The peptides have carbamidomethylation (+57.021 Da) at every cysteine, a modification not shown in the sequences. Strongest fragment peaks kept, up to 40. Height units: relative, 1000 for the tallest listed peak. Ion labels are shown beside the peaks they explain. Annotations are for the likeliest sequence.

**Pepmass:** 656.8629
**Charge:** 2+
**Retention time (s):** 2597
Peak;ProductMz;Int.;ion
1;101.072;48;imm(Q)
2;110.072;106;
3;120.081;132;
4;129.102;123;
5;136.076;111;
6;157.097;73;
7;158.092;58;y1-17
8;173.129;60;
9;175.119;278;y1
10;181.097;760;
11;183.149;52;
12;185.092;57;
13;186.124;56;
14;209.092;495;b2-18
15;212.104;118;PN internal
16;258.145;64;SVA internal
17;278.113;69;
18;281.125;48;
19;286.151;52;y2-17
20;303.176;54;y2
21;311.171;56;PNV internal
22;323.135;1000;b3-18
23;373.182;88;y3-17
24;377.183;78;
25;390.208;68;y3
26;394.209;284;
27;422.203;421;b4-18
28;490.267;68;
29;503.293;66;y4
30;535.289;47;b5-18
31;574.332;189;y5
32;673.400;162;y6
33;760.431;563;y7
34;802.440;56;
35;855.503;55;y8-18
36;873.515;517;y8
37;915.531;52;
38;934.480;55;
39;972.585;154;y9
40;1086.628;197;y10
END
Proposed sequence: [+42.0106]-SPNVLSVALSQR
Reliability: fair, 80%
Next best: another sequence or form (speculative, 20%)
Measured neutral mass: 1311.711 Da

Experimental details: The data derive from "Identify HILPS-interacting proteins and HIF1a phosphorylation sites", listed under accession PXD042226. Organism: Homo sapiens. Sample details: material: in vitro kinase reaction (recombinant GST-HIF1a); treatment: kinase: PLK1 K82R (kinase-dead control). The sample was digested using trypsin. Tandem mass spectra were obtained on Q Exactive by means of HCD fragmentation.